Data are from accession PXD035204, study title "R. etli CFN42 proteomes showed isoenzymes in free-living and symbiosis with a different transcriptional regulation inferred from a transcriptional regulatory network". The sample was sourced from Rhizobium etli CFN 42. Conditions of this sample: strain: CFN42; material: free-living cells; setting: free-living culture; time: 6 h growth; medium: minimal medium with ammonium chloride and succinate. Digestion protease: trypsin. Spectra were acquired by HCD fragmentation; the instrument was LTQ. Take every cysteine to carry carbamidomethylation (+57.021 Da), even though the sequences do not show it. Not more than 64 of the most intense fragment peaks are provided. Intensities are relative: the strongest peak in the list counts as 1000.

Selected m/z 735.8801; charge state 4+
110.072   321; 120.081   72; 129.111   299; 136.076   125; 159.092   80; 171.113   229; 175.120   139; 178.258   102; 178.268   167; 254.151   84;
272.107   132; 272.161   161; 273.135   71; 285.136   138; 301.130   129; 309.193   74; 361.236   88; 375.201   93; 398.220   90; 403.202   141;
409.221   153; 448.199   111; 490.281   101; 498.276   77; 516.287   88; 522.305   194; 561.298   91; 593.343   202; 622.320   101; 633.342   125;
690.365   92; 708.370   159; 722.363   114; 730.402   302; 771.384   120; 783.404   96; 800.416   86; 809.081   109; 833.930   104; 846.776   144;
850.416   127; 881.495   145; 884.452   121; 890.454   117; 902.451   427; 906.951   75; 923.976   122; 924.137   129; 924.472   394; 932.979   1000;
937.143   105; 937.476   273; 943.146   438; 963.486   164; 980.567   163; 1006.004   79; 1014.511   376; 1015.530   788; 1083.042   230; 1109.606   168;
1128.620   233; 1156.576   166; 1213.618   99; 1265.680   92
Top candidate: IGTMLLFHYPTTWNHLLGDHAISFR
Posterior probability: 0.99
Other possibilities: nothing close
PTMs: none
Formula: C138H202N36O34S
Backbone bonds with an ion: 22 of 24
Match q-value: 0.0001
Protein match: Probable dioxygenase protein (RHE_CH00901, Q2KBS4)
Protein positions: 292-316
Order not fixed by the main ion series: G18-D19, S23-F24
Fragment assignments: 932.979 [y16(2+)], 1015.530 [y9], 943.146 [y24(3+)], 902.451 [y8], 924.472 [y16-NH3(2+)], 1014.511 [y17(2+)], 110.072 [imm(H)], 730.402 [y6], 1128.620 [y10], 1083.042 [y18(2+)], 171.113 [b2], 593.343 [y5], 522.305 [y4], 1156.576 [y19(2+)], 963.486 [b16(2+)], 272.161 [b3], 409.221 [y3], 846.776 [y21(3+)], 403.202 [b4], 175.120 [y1], 285.136 [FH internal], 924.137 [y23(3+)], 301.130 [HY internal], 633.342 [y11(2+)], 136.076 [imm(Y)], 923.976 [y16-H2O(2+)], 884.452 [y15(2+)], 771.384 [y19(3+)], 890.454 [y22(3+)], 722.363 [y18(3+)], 448.199 [FHY internal], 809.081 [y20(3+)], 833.930 [y14(2+)], 622.320 [y16(3+)], 783.404 [y13(2+)], 690.365 [y12(2+)], 1265.680 [y11], 398.220 [LFH internal], 516.287 [b5], 254.151 [b3-H2O], 159.092 [imm(W)], 1006.004 [y17-NH3(2+)], 498.276 [b5-H2O], 906.951 [b15(2+)], 120.081 [imm(F)], 273.135 [HY-CO internal]